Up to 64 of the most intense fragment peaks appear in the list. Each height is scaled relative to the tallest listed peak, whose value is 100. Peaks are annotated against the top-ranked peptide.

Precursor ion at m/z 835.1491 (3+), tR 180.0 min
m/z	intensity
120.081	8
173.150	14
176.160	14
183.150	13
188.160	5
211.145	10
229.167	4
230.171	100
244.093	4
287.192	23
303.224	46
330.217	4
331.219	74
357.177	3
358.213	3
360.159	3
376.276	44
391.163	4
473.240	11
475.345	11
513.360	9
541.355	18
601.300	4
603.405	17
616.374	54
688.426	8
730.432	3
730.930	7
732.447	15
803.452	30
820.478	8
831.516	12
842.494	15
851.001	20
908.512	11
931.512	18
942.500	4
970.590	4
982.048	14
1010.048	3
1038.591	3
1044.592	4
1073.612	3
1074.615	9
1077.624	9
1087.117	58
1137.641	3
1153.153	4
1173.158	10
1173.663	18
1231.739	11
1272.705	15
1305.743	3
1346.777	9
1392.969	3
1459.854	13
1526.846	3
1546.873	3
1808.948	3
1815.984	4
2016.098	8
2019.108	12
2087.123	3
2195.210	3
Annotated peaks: y1 = 376.276; y2 = 475.345; y3 = 603.405; y4 = 732.447; y5 = 831.516; y8 = 1231.739; y8^2 = 616.374; y9 = 1346.777; y10 = 1459.854; y10^2 = 730.432; y12^2 = 851.001; y13^2 = 908.512; y14^2 = 982.048; y15^2 = 1038.591; y16^2 = 1087.117; b1 = 331.219; b3 = 541.355; b4 = 688.426; b5 = 803.452; b6 = 931.512; b7 = 1044.592; b9 = 1272.705; y4-17^2 = 358.213; y6-17 = 970.590; y12-17^2 = 842.494; a1 = 303.224; a3 = 513.360; internal-PL-28 = 183.150; internal-PL = 211.145; internal-DQ = 244.093; internal-DQI = 357.177; internal-IDM = 360.159; internal-FDQ = 391.163; internal-PLFD = 473.240; internal-PLFDQ = 601.300; imm(F) = 120.081; whole tag = 230.171
Putative peptide: [TMT6plex]-TPLFDQIIDMLRVEQVK[TMT6plex]
P(correct): 99%
Other contenders: none
Molecular formula: C108[13C]8H193N25[15N]2O31S | Calculated monoisotopic mass: 2502.4286 Da | Share of listed intensity explained: 79% | Backbone bonds with an ion: 14 of 16 | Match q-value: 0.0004 | Protein's organism: Homo sapiens | Measured neutral mass: 2502.425 Da | Residues the ladder does not order: M10-R12

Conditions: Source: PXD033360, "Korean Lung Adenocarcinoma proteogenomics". Sample organism: Homo sapiens. Sample details: material: lung tissue; clinical group: never-smoker lung adenocarcinoma without EGFR or ALK alteration; extract: tryptic peptides, high-pH reversed-phase fraction, global proteome; fraction: 2. Digestion protease: trypsin. Fragmentation: HCD; instrument: Q Exactive.